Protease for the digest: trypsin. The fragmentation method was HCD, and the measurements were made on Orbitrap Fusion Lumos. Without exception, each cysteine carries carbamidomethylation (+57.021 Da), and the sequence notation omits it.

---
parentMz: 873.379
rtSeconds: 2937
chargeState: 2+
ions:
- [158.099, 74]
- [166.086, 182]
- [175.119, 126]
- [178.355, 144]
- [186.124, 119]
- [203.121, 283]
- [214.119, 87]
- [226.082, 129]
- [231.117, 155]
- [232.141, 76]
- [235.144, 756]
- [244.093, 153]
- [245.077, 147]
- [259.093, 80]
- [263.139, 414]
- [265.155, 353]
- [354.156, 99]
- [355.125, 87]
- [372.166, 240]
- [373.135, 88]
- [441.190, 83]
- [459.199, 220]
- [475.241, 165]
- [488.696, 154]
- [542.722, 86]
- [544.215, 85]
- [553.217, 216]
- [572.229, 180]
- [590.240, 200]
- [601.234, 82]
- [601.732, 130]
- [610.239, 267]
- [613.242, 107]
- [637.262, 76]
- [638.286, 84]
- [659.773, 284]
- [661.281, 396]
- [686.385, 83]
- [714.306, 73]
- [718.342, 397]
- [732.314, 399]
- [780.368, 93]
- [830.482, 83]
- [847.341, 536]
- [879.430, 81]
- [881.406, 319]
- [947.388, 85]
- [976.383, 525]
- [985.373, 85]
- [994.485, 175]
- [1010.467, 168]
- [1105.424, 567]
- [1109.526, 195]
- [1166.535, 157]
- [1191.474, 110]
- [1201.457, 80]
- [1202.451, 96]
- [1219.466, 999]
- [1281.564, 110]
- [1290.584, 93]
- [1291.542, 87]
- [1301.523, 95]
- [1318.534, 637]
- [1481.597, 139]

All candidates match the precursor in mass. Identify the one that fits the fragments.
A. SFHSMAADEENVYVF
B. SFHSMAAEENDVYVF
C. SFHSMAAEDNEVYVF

Answer: A
Matched ions (b and y): 17 for A, 12 for B and 14 for C.

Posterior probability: 0.99
Marked peaks:
| m/z | ion |
|---|---|
| 166.086 | y1+ |
| 265.155 | y2+ |
| 372.166 | b3+ |
| 459.199 | b4+ |
| 590.240 | b5+ |
| 661.281 | b6+ |
| 732.314 | b7+ |
| 847.341 | b8+ |
| 976.383 | b9+ |
| 488.696 | b9++ |
| 1105.424 | b10+ |
| 553.217 | b10++ |
| 1219.466 | b11+ |
| 610.239 | b11++ |
| 1318.534 | b12+ |
| 659.773 | b12++ |
| 1481.597 | b13+ |
| 881.406 | y7-H2O+ |
| 354.156 | b3-H2O+ |
| 441.190 | b4-H2O+ |
| 572.229 | b5-H2O+ |
| 714.306 | b7-H2O+ |
| 544.215 | b10-H2O++ |
| 1201.457 | b11-H2O+ |
| 1202.451 | b11-NH3+ |
| 601.234 | b11-H2O++ |
| 1191.474 | a11+ |
| 186.124 | NV-CO internal |
| 214.119 | NV internal |
| 226.082 | EN-H2O internal |
| 235.144 | VY-CO internal |
| 244.093 | EN internal |
| 245.077 | DE internal |
| 259.093 | EE internal |
| 263.139 | VY internal |
| 355.125 | EEN-H2O internal |
| 373.135 | EEN internal |